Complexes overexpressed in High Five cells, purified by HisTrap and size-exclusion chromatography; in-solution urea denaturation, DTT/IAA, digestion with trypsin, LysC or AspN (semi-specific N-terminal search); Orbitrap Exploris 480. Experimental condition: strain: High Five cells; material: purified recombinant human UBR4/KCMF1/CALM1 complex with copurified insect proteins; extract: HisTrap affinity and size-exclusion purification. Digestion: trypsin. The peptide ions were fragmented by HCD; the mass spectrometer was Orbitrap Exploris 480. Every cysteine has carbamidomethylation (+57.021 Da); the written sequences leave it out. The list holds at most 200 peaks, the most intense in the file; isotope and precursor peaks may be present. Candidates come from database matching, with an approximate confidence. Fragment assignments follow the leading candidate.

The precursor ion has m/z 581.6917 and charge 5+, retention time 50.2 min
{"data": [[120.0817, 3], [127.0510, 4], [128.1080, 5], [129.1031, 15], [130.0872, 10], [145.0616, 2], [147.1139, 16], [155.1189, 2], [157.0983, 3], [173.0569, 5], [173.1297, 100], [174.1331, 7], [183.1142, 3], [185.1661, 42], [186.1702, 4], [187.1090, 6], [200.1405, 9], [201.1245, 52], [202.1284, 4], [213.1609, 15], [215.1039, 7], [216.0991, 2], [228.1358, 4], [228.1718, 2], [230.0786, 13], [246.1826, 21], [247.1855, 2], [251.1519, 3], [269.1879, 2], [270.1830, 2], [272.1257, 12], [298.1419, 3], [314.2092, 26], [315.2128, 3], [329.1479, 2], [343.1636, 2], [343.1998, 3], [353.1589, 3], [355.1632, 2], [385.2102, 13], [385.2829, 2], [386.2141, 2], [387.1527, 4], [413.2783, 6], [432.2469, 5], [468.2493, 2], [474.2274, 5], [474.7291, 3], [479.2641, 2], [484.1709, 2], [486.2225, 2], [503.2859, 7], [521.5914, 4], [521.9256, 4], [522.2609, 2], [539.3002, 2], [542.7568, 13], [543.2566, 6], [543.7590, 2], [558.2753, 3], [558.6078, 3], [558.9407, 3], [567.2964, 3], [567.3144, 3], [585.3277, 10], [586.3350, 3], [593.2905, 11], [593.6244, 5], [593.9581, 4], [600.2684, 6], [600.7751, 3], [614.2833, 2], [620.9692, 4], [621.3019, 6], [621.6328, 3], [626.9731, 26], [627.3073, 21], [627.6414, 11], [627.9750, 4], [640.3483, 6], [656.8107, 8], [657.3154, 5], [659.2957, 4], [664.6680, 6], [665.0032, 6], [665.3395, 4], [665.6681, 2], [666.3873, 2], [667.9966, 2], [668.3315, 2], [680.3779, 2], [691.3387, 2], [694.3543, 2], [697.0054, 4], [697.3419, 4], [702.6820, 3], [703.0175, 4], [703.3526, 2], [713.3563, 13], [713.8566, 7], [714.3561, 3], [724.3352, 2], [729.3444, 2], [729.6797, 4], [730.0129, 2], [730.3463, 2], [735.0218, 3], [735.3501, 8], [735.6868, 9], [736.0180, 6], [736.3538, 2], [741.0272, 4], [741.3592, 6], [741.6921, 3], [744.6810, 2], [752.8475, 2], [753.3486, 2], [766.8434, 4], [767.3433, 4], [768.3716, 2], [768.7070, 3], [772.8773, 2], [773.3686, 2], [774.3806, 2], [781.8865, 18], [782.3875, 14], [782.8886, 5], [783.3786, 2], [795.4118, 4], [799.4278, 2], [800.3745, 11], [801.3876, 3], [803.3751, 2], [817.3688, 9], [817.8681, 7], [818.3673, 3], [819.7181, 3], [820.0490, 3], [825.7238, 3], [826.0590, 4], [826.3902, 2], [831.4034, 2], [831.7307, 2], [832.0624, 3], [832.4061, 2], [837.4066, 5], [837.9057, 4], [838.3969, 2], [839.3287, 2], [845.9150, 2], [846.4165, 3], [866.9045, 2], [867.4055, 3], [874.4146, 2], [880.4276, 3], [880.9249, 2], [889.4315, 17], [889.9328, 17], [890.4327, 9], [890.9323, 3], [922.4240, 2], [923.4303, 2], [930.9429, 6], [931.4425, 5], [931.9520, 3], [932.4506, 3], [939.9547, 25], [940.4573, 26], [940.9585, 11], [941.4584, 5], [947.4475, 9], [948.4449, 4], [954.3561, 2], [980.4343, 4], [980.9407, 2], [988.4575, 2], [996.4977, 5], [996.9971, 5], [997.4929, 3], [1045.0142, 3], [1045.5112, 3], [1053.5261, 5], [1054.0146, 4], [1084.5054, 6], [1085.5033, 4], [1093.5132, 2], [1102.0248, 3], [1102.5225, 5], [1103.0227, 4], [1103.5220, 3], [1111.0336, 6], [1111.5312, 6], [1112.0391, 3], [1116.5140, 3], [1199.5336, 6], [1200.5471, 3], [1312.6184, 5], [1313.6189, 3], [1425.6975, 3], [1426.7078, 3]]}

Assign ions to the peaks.
147.1139 [y1+ +K], 246.1826 [y2+ +V], 432.2469 [y4+ +GE], 503.2859 [y5+ +A], 640.3483 [y6+ +H], 800.3745 [y7+ +C], 947.4475 [y8+ +F], 474.2274 [y8++], 1084.5054 [y9+ +H], 542.7568 [y9++], 1199.5336 [y10+ +D], 600.2684 [y10++], 1312.6184 [y11+ +I], 656.8107 [y11++], 1425.6975 [y12+ +L], 713.3563 [y12++], 781.8865 [y13++ +H], 521.5914 [y13+++], 845.9150 [y14++ +Q], 889.4315 [y15++ +S], 593.2905 [y15+++], 939.9547 [y16++ +T], 626.9731 [y16+++], 996.4977 [y17++ +L], 664.6680 [y17+++], 1053.5261 [y18++ +N], 702.6820 [y18+++], 1111.0336 [y19++ +D], 741.0272 [y19+++], 831.4034 [y22+++ +GDV], 201.1245 [b2+ +TV], 314.2092 [b3+ +L], 413.2783 [b4+ +V], 585.3277 [b6+ +GD], 799.4278 [b8+ +VD], 801.3876 [b21+++], 129.1031 [y1-H2O+], 130.0872 [y1-NH3+], 228.1718 [y2-H2O+], 772.8773 [y13-H2O++], 773.3686 [y13-NH3++], 837.4066 [y14-NH3++], 880.4276 [y15-H2O++], 930.9429 [y16-H2O++], 1045.0142 [y18-NH3++], 1102.0248 [y19-H2O++], 1102.5225 [y19-NH3++], 183.1142 [b2-H2O+], 567.3144 [b6-H2O+], 666.3873 [b7-H2O+], 173.1297 [a2+], 385.2829 [a4+], 145.0616 [int GD-CO], 157.0983 [int VG], 173.0569 [int GD], 185.1661 [int VL-CO], 187.1090 [int DV-CO], 200.1405 [int NL-CO], 213.1609 [int VL], 215.1039 [int DV], 216.0991 [int SQ], 228.1358 [int NL], 230.0786 [int DN], 251.1519 [int HL], 270.1830 [int LVG], 272.1257 [int VGD], 329.1479 [int VDN], 343.1636 [int DNL], 353.1589 [int SQH], 385.2102 [int LVGD], 387.1527 [int GDVD], 479.2641 [int HLID], 120.0817 [F immonium], 174.1331 [a2+ isotope], 186.1702 [int VL-CO isotope], 202.1284 [b2+ isotope], 247.1855 [y2+ isotope], 315.2128 [b3+ isotope], 386.2141 [int LVGD isotope], 474.7291 [y8++ isotope], 521.9256 [y13+++ isotope], 522.2609 [y13+++ 2nd isotope], 543.2566 [y9++ isotope], 543.7590 [y9++ 2nd isotope], 586.3350 [b6+ isotope], 593.6244 [y15+++ isotope], 593.9581 [y15+++ 2nd isotope], 600.7751 [y10++ isotope], 627.3073 [y16+++ isotope], 627.6414 [y16+++ 2nd isotope], 627.9750 [y16+++ 3rd isotope], 657.3154 [y11++ isotope], 665.0032 [y17+++ isotope], 665.3395 [y17+++ 2nd isotope], 665.6681 [y17+++ 3rd isotope], 703.0175 [y18+++ isotope], 703.3526 [y18+++ 2nd isotope], 713.8566 [y12++ isotope], 714.3561 [y12++ 2nd isotope], 741.3592 [y19+++ isotope], 741.6921 [y19+++ 2nd isotope], 782.3875 [y13++ isotope], 782.8886 [y13++ 2nd isotope], 831.7307 [y22+++ isotope], 832.0624 [y22+++ 2nd isotope], 837.9057 [y14-NH3++ isotope], 846.4165 [y14++ isotope], 880.9249 [y15-H2O++ isotope], 889.9328 [y15++ isotope], 890.4327 [y15++ 2nd isotope], 890.9323 [y15++ 3rd isotope], 931.4425 [y16-H2O++ isotope], 931.9520 [y16-H2O++ 2nd isotope], 932.4506 [y16-H2O++ 3rd isotope], 940.4573 [y16++ isotope], 940.9585 [y16++ 2nd isotope], 941.4584 [y16++ 3rd isotope], 948.4449 [y8+ isotope], 996.9971 [y17++ isotope], 997.4929 [y17++ 2nd isotope], 1045.5112 [y18-NH3++ isotope], 1085.5033 [y9+ isotope], 1103.0227 [y19-NH3++ isotope], 1103.5220 [y19-NH3++ 2nd isotope], 1111.5312 [y19++ isotope], 1112.0391 [y19++ 2nd isotope], 1200.5471 [y10+ isotope], 1313.6189 [y11+ isotope], 1426.7078 [y12+ isotope]

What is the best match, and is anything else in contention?
TVLVGDVDNLTSQHLIDHFCHAGEVK
Estimated confidence: 0.99

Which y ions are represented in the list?
y1, y2, y4, y5, y6, y7, y8, y9, y10, y11, y12, y13, y14, y15, y16, y17, y18, y19 and y22.

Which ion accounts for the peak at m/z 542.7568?
m/z 542.7568 is due to y9++, that is, the last 9 residues (HFCHAGEVK), charge 2+.

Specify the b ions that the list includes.
b2, b3, b4, b6, b8 and b21.